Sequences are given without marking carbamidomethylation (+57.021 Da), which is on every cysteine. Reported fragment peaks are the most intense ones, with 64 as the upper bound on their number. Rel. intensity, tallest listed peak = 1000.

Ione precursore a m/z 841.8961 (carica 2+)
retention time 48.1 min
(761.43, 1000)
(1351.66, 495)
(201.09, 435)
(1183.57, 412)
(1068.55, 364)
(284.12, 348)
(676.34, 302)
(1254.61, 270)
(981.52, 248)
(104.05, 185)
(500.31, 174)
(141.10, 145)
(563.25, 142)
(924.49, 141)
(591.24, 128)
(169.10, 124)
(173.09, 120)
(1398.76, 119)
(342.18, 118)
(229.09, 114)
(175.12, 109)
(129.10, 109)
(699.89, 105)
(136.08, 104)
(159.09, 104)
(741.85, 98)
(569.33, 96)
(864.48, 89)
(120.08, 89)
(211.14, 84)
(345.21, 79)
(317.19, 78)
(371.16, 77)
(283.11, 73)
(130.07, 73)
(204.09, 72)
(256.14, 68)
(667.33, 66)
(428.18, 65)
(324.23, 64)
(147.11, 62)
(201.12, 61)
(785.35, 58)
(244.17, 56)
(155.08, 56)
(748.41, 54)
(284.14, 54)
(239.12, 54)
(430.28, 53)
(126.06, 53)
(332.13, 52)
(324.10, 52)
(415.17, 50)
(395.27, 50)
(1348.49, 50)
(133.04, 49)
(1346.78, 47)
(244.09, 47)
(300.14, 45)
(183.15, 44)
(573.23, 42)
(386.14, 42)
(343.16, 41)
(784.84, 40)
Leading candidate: AEMPADSGYPAYLAAR
How sure: confident, 99%
Also possible: n/a
Calculated mass: 1681.7770 Da; Precursor error: +0.4 ppm; Backbone bonds with an ion: 11 of 15
Marked peaks:
- immonium M, 104.05
- immonium Y, 136.08
- PA-CO internal, 141.10
- PA internal, 169.10
- a2, 173.09
- y1, 175.12
- b2, 201.09
- PAD internal, 284.12
- MPA internal, 300.14
- y3, 317.19
- b3, 332.13
- PADS internal, 371.16
- MPAD internal, 415.17
- PADSG internal, 428.18
- y4, 430.28
- PADSGY internal, 591.24
- y13-H2O²⁺, 667.33
- y13²⁺, 676.34
- y14²⁺, 741.85
- y7, 761.43
- y8, 924.49
- y9, 981.52
- y10, 1068.55
- y11, 1183.57
- y12, 1254.61
- y13, 1351.66

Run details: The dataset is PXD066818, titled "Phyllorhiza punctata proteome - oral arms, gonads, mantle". Recorded for this sample: organism: Phyllorhiza punctata; material: oral arms; setting: aquarium-maintained adults. Enzymatic digestion was performed using trypsin. Analysis was carried out on Q Exactive HF.